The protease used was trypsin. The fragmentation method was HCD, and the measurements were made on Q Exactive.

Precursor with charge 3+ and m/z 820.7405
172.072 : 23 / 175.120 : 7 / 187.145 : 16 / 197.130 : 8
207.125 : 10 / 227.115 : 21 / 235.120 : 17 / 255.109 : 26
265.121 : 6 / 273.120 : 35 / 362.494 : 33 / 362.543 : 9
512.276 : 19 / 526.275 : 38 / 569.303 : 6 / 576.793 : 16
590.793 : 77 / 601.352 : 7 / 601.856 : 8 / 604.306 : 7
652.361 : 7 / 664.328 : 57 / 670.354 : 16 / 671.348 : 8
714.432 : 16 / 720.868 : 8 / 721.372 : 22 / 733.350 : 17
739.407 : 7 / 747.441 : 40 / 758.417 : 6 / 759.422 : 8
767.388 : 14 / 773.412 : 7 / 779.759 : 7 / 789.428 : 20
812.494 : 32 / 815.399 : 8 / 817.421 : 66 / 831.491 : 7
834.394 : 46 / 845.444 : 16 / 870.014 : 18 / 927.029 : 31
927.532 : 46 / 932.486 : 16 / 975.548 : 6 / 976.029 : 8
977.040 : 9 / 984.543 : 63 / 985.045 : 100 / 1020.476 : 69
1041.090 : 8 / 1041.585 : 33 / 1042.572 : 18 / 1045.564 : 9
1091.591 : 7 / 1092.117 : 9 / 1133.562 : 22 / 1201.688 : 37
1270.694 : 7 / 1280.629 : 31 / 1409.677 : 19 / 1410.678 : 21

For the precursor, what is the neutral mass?
2459.200 Da, obtained as 3 × (m/z − 1.00728).

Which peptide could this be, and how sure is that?
- SRPVETFPHEFLWTEEVNSR, probability 0.99

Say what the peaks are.
590.793 b10^2, 1020.476 y8, 817.421 b7, 664.328 b11^2, 834.394 y7, 526.275 b9^2, 1280.629 y10, 1133.562 y9, 227.115 b2-NH3, 1410.678 y11 M+1, 789.428 a7, 1409.677 y11, 733.350 y6, 670.354 b6, 720.868 b12^2, 604.306 y5, 175.120 y1, 569.303 b5

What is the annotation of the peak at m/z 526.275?
You are looking at b9^2 at m/z 526.275, which corresponds to the first 9 residues (SRPVETFPH), charge 2+.